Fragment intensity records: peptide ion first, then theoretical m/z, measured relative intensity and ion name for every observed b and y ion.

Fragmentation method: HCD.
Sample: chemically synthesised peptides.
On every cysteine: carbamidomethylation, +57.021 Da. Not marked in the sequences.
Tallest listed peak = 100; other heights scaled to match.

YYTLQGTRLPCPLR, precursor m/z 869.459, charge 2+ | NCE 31
m/z 175.119: 100.00 = y1+
m/z 288.203: 3.00 = y2+
m/z 327.134: 40.99 = b2+
m/z 385.256: 18.99 = y3+
m/z 428.182: 42.99 = b3+
m/z 456.266: 3.00 = y7++
m/z 535.300: 8.00 = y9++
m/z 541.266: 6.00 = b4+
m/z 545.286: 4.00 = y4+
m/z 599.330: 5.00 = y10++
m/z 642.339: 47.00 = y5+
m/z 655.872: 5.00 = y11++
m/z 669.324: 4.00 = b5+
m/z 677.335: 6.00 = b11++
m/z 706.396: 9.00 = y12++
m/z 726.346: 3.00 = b6+
m/z 755.423: 28.00 = y6+
m/z 787.927: 6.00 = y13++
m/z 983.495: 18.99 = b8+
m/z 1069.594: 7.00 = y9+
m/z 1096.579: 15.00 = b9+
m/z 1353.662: 13.00 = b11+
m/z 1563.799: 26.00 = b13+

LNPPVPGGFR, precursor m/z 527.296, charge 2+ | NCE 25
m/z 228.134: 6.00 = b2+
m/z 365.206: 1.00 = y7++
m/z 413.732: 100.00 = y8++
m/z 470.754: 1.00 = y9++
m/z 533.283: 4.00 = y5+
m/z 729.404: 6.00 = y7+
m/z 826.457: 11.00 = y8+

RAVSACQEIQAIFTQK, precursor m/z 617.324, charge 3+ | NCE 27
m/z 147.113: 8.00 = y1+
m/z 228.146: 2.00 = b2+
m/z 243.145: 2.00 = b5++
m/z 275.171: 8.00 = y2+
m/z 323.160: 18.01 = b6++
m/z 327.214: 15.00 = b3+
m/z 376.219: 33.01 = y3+
m/z 387.190: 13.00 = b7++
m/z 414.246: 8.00 = b4+
m/z 418.237: 5.00 = y7++
m/z 451.711: 64.99 = b8++
m/z 474.779: 6.00 = y8++
m/z 485.283: 48.00 = b5+
m/z 508.253: 13.00 = b9++
m/z 523.287: 50.00 = y4+
m/z 572.282: 14.00 = b10++
m/z 607.801: 39.99 = b11++
m/z 636.372: 33.01 = y5+
m/z 645.314: 46.00 = b6+
m/z 664.343: 3.00 = b12++
m/z 707.409: 66.99 = y6+
m/z 773.372: 30.00 = b7+
m/z 835.467: 93.02 = y7+
m/z 902.415: 100.00 = b8+
m/z 948.551: 33.01 = y8+
m/z 1015.499: 18.99 = b9+
m/z 1077.594: 14.00 = y9+
m/z 1143.557: 2.00 = b10+
m/z 1205.652: 3.00 = y10+
m/z 1214.595: 5.00 = b11+